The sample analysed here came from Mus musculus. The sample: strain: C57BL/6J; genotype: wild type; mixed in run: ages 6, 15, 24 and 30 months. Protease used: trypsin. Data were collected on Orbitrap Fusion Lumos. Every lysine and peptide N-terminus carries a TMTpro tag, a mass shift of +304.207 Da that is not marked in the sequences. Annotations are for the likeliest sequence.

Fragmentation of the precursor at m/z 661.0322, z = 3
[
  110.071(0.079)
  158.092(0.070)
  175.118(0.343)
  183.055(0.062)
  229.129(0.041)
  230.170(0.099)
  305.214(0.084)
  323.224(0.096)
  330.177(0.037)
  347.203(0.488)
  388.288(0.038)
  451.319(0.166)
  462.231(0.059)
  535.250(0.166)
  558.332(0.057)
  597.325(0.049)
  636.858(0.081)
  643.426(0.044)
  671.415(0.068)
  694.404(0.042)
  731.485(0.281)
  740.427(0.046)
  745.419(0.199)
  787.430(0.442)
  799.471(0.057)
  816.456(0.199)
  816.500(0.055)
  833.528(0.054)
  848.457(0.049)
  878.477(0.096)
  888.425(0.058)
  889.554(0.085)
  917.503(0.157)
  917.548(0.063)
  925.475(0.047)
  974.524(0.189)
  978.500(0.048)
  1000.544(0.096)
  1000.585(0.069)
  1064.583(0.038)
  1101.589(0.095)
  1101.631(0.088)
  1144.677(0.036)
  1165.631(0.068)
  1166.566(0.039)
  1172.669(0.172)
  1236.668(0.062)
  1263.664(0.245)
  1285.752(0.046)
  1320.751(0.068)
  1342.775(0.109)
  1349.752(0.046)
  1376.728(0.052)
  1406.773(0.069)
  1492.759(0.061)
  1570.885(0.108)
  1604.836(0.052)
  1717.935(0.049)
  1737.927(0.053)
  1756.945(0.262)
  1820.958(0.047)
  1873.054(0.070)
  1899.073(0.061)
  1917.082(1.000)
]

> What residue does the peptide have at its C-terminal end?
R, arginine.

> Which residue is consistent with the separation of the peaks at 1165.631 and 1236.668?
The residue mass of alanine (A) is 71.037, which matches the gap of 71.037.

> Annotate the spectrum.
158.09 y1-NH3; 175.12 y1; 229.13 y2-NH3; 305.21 tag ion; 330.18 y3-NH3; 347.20 y3; 462.23 y4; 558.33 b3-NH3; 671.42 b4-NH3; 745.42 y7; 799.47 b5-NH3; 816.46 y8; 816.50 b5; 889.55 a6; 917.50 y9; 917.55 b6; 1000.54 y10-CH4SO; 1000.59 b7-CH4SO; 1064.58 b7; 1101.59 y11-CH4SO; 1101.63 b8-CH4SO; 1165.63 b8; 1172.67 b9-CH4SO; 1236.67 b9; 1285.75 b10-CH4SO; 1342.78 b11-CH4SO; 1349.75 b10; 1406.77 b11; 1570.89 b13-CH4SO; 1717.94 b14-H2O

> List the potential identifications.
#1 RGGLQTM[Oxidation]TALGIDTAR (secure, 99%)

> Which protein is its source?
Integrin alpha-1 (Itga1, Q3V3R4), residues 243 to 258.

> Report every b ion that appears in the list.
b5, b6, b7, b8, b9, b10 and b11.